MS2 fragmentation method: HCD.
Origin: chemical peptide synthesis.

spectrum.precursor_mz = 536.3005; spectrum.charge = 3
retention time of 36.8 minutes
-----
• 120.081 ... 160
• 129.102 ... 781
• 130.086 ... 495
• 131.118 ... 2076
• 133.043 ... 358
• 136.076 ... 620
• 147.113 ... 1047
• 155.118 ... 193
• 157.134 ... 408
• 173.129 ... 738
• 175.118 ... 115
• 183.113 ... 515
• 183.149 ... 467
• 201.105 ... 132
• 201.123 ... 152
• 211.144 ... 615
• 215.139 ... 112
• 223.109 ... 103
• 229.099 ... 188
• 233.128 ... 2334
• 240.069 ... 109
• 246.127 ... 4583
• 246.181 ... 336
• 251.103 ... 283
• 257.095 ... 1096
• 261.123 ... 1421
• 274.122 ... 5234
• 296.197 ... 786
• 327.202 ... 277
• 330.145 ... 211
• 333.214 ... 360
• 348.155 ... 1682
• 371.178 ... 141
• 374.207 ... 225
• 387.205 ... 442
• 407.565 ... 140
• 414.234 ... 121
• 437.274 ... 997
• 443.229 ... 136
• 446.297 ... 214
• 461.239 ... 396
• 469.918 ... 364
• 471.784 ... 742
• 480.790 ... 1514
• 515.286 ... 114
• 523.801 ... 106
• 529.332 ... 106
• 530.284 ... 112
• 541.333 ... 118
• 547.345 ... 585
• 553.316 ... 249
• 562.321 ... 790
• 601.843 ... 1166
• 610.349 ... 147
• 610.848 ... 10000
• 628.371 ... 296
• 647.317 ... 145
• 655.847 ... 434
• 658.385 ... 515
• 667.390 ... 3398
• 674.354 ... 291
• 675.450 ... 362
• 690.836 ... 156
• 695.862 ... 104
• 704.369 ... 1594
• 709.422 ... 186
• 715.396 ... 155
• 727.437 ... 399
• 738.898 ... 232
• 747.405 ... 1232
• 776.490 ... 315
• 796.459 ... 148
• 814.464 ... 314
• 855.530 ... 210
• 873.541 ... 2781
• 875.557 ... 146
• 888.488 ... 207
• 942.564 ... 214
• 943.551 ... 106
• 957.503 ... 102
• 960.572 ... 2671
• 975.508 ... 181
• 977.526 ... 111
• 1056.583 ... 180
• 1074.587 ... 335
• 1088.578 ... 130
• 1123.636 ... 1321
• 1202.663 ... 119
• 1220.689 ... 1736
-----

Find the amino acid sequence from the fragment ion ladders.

The precursor is at m/z 536.3005, its charge is 3+, and its neutral mass is 1605.880 Da.

Stepping through the y ions from the C-terminus, beginning from water plus a proton (19.018):
y1 147.113: +128.095 = K
y2 246.181: +99.068 = V
y3 333.214: +87.033 = S
y4 446.297: +113.083 = L/I
y5 547.345: +101.048 = T
y7 776.490: +229.145 = maybe K + T; order not shown
y8 873.541: +97.051 = P
y9 960.572: +87.031 = S
y10 1123.636: +163.064 = Y
y11 1220.689: +97.053 = P
The last y ion falls 386.20 short of MH+, which corresponds to an open gap

Starting from a proton (1.007), the b series reads from the N-terminus:
b2 274.122: +273.115 = maybe C(+57.02) + L/I, or S + W; order not shown
b3 387.205: +113.083 = L/I
b5 647.317: +260.112 = maybe L/I + M(+15.99), or P + Y; order not shown

That gives (273.115 Da)LPYSP(229.145 Da)TLSVK; these steps do not settle the rest. Read L as L or I.

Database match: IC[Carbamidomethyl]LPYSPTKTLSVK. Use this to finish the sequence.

The gap of 273.115 is IC[Carbamidomethyl], calculated 273.115.
The gap of 229.145 is TK, calculated 229.143.
Calculated mass 1605.880 Da; observed 1605.880 Da.

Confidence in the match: 0.99
Fragment ions:
147.11  y1
246.18  y2
333.21  y3
446.30  y4
547.35  y5
776.49  y7
873.54  y8
437.27  y8²⁺
960.57  y9
480.79  y9²⁺
1123.64  y10
562.32  y10²⁺
1220.69  y11
610.85  y11²⁺
407.57  y11³⁺
667.39  y12²⁺
747.41  y13²⁺
274.12  b2
387.21  b3
647.32  b5
129.10  y1-H2O
130.09  y1-NH3
215.14  y4-NH3²⁺
529.33  y5-H2O
855.53  y8-H2O
942.56  y9-H2O
943.55  y9-NH3
471.78  y9-H2O²⁺
553.32  y10-H2O²⁺
601.84  y11-H2O²⁺
658.39  y12-H2O²⁺
738.90  y13-NH3²⁺
246.13  a2
173.13  internal LS-CO
183.11  internal LS-H2O
183.15  internal LP-CO
201.12  internal LS
211.14  internal LP
223.11  internal YS-CO
233.13  internal PY-CO
251.10  internal YS
261.12  internal PY
327.20  internal PTK
330.15  internal PYS-H2O
348.16  internal PYS
374.21  internal LPY
414.23  internal SPTK
461.24  internal LPYS
541.33  internal PTKTL
628.37  internal PTKTLS
674.35  internal PYSPTK
133.04  imm. C(cam)
136.08  imm. Y